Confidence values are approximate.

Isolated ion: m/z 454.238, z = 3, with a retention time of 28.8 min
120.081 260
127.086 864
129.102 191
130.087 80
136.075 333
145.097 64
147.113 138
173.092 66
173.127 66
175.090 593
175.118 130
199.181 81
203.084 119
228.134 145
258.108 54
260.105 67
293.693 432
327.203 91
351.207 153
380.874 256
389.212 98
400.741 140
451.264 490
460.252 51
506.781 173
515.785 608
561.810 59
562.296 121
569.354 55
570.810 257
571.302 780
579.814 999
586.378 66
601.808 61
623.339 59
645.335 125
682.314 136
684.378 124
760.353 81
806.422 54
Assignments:
a2	175.090
y1	175.118
b2	203.084
int(QE)	258.108
int(MQ)	260.105
y5^2+	293.693
y6^2+	351.207
y7^2+	400.741
y8^2+	451.264
y9-H2O^2+	506.781
y9^2+	515.785
y5-NH3	569.354
y10-H2O^2+	570.810
y10-NH3^2+	571.302
y10^2+	579.814
y5	586.378
y11^2+	645.335
y6-NH3	684.378
Suggested sequence: AMQETVDALRAR
Est. probability: 99%
Formula: C55H97N19O19S
Intensity explained: 62%
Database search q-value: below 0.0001
Protein match: Kinesin-like protein KIF21A (Kif21a, Q9QXL2)
Location: 441-452
Precursor neutral mass: 1359.692 Da
Stretches of unproven order: A8-A11

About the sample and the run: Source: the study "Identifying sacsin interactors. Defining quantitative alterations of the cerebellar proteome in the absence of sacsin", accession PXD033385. Species listed for the study: Homo sapiens and Mus musculus. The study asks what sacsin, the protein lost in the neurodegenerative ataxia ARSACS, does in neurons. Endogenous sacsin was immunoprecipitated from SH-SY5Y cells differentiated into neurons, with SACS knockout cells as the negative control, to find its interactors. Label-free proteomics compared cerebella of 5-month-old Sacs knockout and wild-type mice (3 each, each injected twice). Sample details: strain: C57BL/6; material: cerebellum; genotype: wild type; extract: whole tissue lysate (8 M urea); method: Orbitrap Exploris 480. Protease used: trypsin. Fragmentation | HCD.